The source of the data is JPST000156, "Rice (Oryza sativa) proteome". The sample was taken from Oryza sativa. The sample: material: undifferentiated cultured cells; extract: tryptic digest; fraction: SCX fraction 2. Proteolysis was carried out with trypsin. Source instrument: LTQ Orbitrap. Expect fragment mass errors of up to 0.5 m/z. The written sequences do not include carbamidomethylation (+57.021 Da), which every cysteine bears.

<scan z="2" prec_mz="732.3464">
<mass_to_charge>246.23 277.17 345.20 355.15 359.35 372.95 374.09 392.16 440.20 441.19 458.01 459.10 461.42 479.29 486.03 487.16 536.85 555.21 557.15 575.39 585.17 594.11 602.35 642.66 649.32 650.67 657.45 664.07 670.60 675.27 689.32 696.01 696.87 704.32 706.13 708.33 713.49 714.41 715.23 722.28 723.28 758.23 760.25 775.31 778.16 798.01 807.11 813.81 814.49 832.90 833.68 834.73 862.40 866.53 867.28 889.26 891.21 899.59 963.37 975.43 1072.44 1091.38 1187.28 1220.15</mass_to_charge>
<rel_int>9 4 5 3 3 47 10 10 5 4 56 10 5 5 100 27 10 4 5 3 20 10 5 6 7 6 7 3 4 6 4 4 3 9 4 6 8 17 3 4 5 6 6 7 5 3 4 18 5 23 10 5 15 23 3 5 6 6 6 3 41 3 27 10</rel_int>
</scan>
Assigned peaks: 277.17 is b2, 355.15 is y3-H2O, 372.95 is y3, 392.16 is b3, 536.85 is y10(2+), 557.15 is y5-H2O, 575.39 is y5, 585.17 is y11-H2O(2+) or b5-NH3, 594.11 is y11(2+), 602.35 is b5, 689.32 is b6, 704.32 is y6, 723.28 is p-H2O(2+), 758.23 is y7-NH3, 760.25 is b7, 775.31 is y7, 862.40 is y8, 889.26 is b8, 975.43 is y9, 1072.44 is y10, 1091.38 is b10, 1187.28 is y11
Top candidate: FEDPISAETTEPK
Confidence: 0.99
PTMs: none; Precursor mass error: -3.1 ppm; Matched intensity: 35%; Source protein: Os06g0730800 protein (Os06g0730800, B9FR11)